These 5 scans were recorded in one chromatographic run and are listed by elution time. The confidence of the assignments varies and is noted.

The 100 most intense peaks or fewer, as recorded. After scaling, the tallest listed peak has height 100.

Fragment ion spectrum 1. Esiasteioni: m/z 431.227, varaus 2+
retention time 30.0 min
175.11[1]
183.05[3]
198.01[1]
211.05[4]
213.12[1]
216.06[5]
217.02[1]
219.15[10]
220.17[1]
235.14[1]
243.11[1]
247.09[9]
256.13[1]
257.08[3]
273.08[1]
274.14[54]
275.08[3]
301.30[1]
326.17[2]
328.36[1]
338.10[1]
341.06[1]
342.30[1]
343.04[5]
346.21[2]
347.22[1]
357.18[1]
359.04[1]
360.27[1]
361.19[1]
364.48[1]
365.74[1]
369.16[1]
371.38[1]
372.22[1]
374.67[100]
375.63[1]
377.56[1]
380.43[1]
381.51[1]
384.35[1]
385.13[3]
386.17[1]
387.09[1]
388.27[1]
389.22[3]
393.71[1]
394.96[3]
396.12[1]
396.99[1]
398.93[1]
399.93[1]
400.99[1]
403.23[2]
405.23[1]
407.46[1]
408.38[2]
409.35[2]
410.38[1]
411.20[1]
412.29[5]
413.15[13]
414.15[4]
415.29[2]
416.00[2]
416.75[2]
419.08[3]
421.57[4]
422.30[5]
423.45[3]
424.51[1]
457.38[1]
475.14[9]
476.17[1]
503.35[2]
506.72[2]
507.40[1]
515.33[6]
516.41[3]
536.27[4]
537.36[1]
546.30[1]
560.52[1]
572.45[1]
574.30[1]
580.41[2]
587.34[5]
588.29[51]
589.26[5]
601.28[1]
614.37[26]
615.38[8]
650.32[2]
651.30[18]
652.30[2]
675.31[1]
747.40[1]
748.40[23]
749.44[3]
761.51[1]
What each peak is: a2 at 183.05, b2 at 211.05, y2-NH3 at 257.08, y2 at 274.14, b3 at 326.17, y6++ at 374.67, y3 at 389.22, precursor-H2O++ at 422.30, y4 at 536.27, y4 iso1 at 537.36, b5 at 588.29, b5 iso1 at 589.26, y5 at 651.30, y5 iso1 at 652.30, y6 at 748.40, y6 iso1 at 749.44
Putative IDs:
1. IPN[Deamidated]FDVR | near certain
Monoisotopic mass: 860.4392 Da | Neutral mass: 860.439 Da

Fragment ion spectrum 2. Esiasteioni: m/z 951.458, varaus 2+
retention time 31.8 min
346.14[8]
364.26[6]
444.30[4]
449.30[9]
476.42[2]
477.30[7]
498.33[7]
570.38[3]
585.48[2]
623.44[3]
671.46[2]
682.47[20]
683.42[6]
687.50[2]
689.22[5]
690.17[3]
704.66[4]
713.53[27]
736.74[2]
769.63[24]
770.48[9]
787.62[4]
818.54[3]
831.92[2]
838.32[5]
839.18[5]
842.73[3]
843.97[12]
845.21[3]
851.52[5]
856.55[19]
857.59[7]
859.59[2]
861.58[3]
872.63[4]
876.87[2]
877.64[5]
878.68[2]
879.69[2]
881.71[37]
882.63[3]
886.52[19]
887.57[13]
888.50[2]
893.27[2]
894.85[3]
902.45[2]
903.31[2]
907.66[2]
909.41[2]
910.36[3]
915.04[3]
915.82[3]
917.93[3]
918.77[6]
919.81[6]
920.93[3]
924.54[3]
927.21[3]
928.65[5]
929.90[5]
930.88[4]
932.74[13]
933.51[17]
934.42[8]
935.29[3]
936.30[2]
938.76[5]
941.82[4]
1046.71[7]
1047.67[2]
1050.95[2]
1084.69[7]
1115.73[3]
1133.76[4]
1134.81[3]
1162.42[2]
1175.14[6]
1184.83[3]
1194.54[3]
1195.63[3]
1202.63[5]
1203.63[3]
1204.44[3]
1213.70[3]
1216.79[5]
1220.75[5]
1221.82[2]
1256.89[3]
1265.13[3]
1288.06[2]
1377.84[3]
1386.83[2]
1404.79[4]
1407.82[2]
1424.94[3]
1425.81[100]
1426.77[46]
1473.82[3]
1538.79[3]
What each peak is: b3 at 364.26, a4 at 449.30, b4 at 477.30, y4 at 498.33, y5 at 585.48, b6-H2O at 671.46, y6 at 682.47, y6 iso1 at 683.42, y13++ at 713.53, y7 at 769.63, y7 iso1 at 770.48, b7 at 818.54, y8 at 856.55, y8 iso1 at 857.59, b9 at 1046.71, b9 iso1 at 1047.67, y10 at 1084.69, b10-H2O at 1115.73, b10 at 1133.76, b10 iso1 at 1134.81, b11-H2O at 1202.63, b11-H2O iso1 at 1203.63, y11 at 1213.70, b11 at 1220.75, b11 iso1 at 1221.82, b13-H2O at 1386.83, b13 at 1404.79, y13-H2O at 1407.82, y13 at 1425.81, y13 iso1 at 1426.77, a14 at 1473.82, y14 at 1538.79
Putative IDs:
1. ISYIPDEEVSSPSPPQ[Deamidated]R | very likely
Monoisotopic mass: 1900.9054 Da | Neutral mass: 1900.901 Da

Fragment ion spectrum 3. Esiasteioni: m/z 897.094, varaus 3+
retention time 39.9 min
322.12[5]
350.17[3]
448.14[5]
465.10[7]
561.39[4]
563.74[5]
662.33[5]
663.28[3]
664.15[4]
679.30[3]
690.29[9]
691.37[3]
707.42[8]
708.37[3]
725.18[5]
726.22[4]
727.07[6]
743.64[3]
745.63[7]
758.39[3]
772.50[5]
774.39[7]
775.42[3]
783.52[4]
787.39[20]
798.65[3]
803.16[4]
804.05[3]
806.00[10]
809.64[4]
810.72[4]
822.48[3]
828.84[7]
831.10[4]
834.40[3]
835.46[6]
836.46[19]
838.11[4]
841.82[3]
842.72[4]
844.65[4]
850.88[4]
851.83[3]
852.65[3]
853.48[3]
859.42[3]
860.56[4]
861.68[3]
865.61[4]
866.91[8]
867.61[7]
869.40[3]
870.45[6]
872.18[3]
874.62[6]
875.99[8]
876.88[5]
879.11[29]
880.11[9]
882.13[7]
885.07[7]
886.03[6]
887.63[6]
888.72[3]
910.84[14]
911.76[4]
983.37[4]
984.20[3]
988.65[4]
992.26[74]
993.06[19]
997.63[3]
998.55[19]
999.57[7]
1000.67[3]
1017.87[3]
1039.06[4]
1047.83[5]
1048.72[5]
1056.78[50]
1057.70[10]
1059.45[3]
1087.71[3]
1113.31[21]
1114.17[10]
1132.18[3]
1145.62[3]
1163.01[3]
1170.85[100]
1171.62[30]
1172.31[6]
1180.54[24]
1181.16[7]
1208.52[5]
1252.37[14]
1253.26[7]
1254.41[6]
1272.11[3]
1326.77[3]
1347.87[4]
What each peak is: a2 at 322.12, b2 at 350.17, b3 at 465.10, b5-NH3 at 690.29, b5-NH3 iso1 at 691.37, b5 at 707.42, b5 iso1 at 708.37, y7 at 772.50, b6 at 870.45, y16++ at 910.84, y17++ at 992.26, y9 at 998.55, y9 iso1 at 999.57, y18++ at 1056.78, y19++ at 1113.31, y20++ at 1170.85, y21++ at 1252.37, y12 at 1326.77
Putative IDs:
1. WYDLEYSNEYSLKPQ[Deamidated]PQDVVSK | very likely
2. WYDLEYSNEYSLKPQPQ[Deamidated]DVVSK | long shot
Monoisotopic mass: 2688.2595 Da | Neutral mass: 2688.260 Da

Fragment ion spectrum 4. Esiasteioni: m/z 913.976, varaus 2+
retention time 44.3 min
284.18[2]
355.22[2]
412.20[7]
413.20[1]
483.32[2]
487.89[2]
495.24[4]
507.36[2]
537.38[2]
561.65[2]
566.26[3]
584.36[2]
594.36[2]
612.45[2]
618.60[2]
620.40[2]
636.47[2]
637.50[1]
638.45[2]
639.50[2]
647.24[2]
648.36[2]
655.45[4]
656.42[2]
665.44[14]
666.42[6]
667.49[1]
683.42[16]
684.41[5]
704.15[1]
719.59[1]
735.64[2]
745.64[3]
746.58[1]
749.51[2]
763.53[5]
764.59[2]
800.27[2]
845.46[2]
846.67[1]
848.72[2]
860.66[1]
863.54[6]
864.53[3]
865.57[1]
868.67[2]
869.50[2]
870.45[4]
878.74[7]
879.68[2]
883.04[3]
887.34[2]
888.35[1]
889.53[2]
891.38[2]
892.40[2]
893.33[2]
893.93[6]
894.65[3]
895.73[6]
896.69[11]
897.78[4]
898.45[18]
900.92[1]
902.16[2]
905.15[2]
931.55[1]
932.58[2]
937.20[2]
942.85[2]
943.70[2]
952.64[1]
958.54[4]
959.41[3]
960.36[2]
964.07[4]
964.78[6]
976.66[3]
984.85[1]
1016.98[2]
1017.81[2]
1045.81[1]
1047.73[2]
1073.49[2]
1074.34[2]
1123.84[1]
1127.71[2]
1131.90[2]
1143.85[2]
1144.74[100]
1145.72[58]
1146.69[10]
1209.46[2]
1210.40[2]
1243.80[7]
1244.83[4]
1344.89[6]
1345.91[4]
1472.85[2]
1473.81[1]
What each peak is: b5 at 483.32, y4 at 507.36, b6 at 584.36, y5 at 636.47, a7 at 655.45, b7-H2O at 665.44, b7 at 683.42, b7 iso1 at 684.41, y6 at 749.51, b8-NH3 at 763.53, b8-NH3 iso1 at 764.59, y7 at 863.54, y7 iso1 at 864.53, y16++ at 878.74, precursor-H2O++ at 905.15, y8 at 976.66, y10-NH3 at 1127.71, y10 at 1144.74, y10 iso1 at 1145.72, y11 at 1243.80, y11 iso1 at 1244.83, y12 at 1344.89, y12 iso1 at 1345.91, y13 at 1472.85, y13 iso1 at 1473.81
Putative IDs:
1. APGEQTVPALNLQ[Deamidated]NAFR | very likely
2. APGEQTVPALNLQN[Deamidated]AFR | long shot
Monoisotopic mass: 1825.9323 Da | Neutral mass: 1825.937 Da

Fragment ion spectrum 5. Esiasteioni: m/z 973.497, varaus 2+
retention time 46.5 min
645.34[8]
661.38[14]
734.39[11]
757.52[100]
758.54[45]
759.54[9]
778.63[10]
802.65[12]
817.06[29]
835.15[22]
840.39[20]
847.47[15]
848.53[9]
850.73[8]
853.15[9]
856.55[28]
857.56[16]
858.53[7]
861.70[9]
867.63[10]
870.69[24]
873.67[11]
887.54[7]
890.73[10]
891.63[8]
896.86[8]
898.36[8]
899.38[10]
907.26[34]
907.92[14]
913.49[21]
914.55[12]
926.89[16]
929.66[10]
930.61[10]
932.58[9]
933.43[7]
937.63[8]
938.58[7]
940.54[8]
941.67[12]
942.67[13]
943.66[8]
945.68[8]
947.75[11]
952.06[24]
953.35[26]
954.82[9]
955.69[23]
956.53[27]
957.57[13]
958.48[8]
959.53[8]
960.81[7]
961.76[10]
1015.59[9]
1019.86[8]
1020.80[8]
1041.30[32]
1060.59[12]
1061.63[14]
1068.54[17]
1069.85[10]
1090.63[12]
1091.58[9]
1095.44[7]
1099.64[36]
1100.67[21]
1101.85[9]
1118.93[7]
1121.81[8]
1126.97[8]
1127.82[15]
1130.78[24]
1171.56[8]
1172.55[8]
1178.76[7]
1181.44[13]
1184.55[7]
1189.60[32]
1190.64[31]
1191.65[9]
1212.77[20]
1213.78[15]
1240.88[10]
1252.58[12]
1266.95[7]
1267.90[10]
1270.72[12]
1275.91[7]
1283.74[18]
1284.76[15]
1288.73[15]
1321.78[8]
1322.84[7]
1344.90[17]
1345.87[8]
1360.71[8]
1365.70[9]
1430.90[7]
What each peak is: b6-H2O at 645.34, b7 at 734.39, y7 at 757.52, y7 iso1 at 758.54, b8 at 847.47, b8 iso1 at 848.53, y8 at 856.55, y8 iso1 at 857.56, y16++ at 873.67, y10 at 1099.64, y10 iso1 at 1100.67, b11-H2O at 1171.56, b11 at 1189.60, y11 at 1212.77, y11 iso1 at 1213.78, y12 at 1283.74, y12 iso1 at 1284.76, y13 at 1430.90
Putative IDs:
1. AQ[Deamidated]DEAFALQDVPLSSVVR | likely
Neutral mass: 1944.979 Da

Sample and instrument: Origin (species): Homo sapiens. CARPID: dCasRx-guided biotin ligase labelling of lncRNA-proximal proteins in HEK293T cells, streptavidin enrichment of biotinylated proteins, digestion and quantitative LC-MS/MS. Sample details: strain: HEK293T; material: cells; treatment: bait: MALAT1-targeting guide RNA; method: CARPID proximity labelling, LC-MS/MS. Protein cleavage by trypsin. Expect fragment mass errors of up to 0.5 m/z.